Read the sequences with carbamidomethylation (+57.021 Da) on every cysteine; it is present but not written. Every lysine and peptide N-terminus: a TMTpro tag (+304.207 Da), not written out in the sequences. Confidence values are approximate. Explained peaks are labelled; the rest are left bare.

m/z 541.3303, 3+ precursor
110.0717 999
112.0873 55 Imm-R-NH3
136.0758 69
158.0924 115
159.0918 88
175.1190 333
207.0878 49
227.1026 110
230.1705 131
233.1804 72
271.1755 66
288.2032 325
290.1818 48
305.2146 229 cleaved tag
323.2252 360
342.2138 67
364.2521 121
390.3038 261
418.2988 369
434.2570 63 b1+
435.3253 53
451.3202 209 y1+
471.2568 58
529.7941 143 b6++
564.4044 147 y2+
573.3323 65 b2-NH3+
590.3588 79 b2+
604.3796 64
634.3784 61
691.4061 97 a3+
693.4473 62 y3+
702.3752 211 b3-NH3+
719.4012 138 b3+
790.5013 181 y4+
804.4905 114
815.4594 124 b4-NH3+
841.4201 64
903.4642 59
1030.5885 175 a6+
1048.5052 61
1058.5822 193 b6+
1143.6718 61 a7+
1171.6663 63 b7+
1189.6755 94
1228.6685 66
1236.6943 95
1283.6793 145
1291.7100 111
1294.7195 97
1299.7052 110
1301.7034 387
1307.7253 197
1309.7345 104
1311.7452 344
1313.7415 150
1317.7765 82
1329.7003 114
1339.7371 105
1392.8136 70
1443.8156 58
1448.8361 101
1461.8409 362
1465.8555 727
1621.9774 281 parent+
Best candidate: ERELPEIK
Assignment confidence: 0.99
Other candidates: n/a
Theoretical neutral mass: 1620.9696 Da | Explained intensity: 25% | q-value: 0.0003 | Protein: A-kinase anchor protein 12 isoform X1 (AKAP12, A0A9F3QTQ0) | Protein positions: 1926-1933 | Protein's organism: Python bivittatus | Measured neutral mass: 1620.969 Da | Residues the ladder does not order: none

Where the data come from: The sample analysed here came from Python bivittatus. Sample details: material: heart ventricle tissue; mixed: pooled feeding timepoints (TMT multiplex). The peptides come from proteins digested with trypsin. Acquired on Q Exactive HF-X. The peak lists were processed by MaxQuant, which moves fragments of known charge to their 1+ m/z.